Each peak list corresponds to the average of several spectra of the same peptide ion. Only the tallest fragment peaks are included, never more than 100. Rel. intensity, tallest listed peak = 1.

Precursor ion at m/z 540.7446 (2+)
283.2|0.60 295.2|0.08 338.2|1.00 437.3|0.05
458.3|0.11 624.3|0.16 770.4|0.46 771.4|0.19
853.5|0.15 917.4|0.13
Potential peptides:
#1 YFM[Oxidation]AVDYR | 99%
Chemical formula: C50H69N11O14S
Explained intensity: 85%
Bonds covered: 4 of 7
Protein's organism: Escherichia coli
Matched peaks: a2 (283.2), y2 (338.2), b3 (458.3), y6 (770.4), y6 iso1 (771.4), y7 (917.4)

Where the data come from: The sample analysed here came from Escherichia coli. Fragmented by HCD. Fragments were measured at unit resolution, so match them within 0.5 m/z.